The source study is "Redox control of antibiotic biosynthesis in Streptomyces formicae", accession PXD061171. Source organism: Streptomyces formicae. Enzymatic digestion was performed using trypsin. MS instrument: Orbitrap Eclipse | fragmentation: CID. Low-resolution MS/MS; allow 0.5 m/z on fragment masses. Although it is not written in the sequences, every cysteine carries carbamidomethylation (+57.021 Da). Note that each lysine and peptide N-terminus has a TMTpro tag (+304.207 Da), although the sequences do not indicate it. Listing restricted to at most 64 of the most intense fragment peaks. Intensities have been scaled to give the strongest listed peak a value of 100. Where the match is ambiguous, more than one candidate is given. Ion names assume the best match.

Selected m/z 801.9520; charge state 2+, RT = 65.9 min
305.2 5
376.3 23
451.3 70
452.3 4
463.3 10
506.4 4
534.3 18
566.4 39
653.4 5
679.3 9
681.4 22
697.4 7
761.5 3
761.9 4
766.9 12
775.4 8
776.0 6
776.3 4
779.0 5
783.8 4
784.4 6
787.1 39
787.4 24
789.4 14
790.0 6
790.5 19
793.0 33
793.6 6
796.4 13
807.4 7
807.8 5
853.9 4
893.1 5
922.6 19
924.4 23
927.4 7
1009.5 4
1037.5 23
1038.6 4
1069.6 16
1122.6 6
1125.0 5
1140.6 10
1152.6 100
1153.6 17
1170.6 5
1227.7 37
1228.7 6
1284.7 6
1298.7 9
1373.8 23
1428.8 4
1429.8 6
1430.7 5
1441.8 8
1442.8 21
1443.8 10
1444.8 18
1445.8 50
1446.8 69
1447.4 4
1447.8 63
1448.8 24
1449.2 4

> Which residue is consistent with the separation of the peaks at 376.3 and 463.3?
gap=87.0; residue=serine (S); residue mass=87.0

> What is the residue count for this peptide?
It contains 9 residues.

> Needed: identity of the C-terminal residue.
K, lysine.

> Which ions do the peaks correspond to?
y1 451.3
y2 566.4
y3 679.3
y4 807.4
y5 922.6
y6 1069.6
y7 1140.6
y8 1227.7
b1 376.3
b2 463.3
b3 534.3
b4 681.4
b5 796.4
b6 924.4
b7 1037.5
b8 1152.6
y4-H2O 789.4
y4-NH3 790.5
y7-H2O 1122.6
a3 506.4
a4 653.4
a7 1009.5
parent-H2O++ 793.0
y1 isotope 452.3
b7 isotope 1038.6
b8 isotope 1153.6
y8 isotope 1228.7

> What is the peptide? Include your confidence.
#1 ASAFDQIDK	0.99